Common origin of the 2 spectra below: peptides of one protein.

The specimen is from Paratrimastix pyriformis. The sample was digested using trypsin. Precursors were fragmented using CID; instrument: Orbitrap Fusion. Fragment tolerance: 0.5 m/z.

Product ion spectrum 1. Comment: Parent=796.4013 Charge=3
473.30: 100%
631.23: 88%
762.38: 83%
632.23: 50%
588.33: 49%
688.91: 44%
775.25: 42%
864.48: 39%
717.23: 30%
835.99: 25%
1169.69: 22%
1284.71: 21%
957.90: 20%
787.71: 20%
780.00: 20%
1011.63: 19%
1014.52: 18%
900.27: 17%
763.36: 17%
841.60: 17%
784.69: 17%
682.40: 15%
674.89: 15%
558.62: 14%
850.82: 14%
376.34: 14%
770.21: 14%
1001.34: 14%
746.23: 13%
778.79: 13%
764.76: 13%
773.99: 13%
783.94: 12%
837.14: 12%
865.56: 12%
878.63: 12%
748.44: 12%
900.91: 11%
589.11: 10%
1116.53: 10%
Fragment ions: 376.34 = y1, 473.30 = y2, 588.33 = y3, 717.23 = y4, 864.48 = y5, 1011.63 = y6, 773.99 = y10++, 631.23 = b3, 841.60 = b5, 1001.34 = b6, 1116.53 = b7, 558.62 = b7++, 688.91 = b9++, 762.38 = b10++, 835.99 = b11++, 900.27 = b12++, 957.90 = b13++, 865.56 = y5 isotope
Hits: {"[TMT6plex]-C[Carbamidomethyl]IQPLC[Carbamidomethyl]DM[Oxidation]LFFEDPK[TMT6plex]": "confident, 99%"}

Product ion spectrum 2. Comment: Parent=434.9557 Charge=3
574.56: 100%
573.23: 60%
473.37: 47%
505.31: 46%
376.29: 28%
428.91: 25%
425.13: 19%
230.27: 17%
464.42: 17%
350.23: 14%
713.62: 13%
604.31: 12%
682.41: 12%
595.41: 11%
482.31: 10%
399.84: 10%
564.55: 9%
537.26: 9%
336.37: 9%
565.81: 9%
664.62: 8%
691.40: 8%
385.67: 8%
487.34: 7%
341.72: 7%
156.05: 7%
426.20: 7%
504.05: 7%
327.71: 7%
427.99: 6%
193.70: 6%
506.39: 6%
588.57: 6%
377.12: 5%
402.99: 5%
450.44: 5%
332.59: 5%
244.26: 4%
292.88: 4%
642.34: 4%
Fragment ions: 376.29 = y1, 505.31 = y2, 604.31 = y3, 691.40 = y4, 402.99 = y5++, 193.70 = b1++, 350.23 = b4++, 399.84 = b5++, 464.42 = b6++, 487.34 = y2-H2O, 482.31 = b2-NH3, 595.41 = b3-NH3, 428.91 = precursor-H2O+++, 377.12 = y1 isotope, 506.39 = y2 isotope
Hits: {"[TMT6plex]-RLLSVEK[TMT6plex]": "confident, 98%"}

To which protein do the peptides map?
Importin subunit alpha (PAPYR_148, A0ABQ8UV00).

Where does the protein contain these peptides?
RLLSVEK (102-108), CIQPLCDMLFFEDPK (413-427).

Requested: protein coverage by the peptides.
22 of its 590 residues (4%).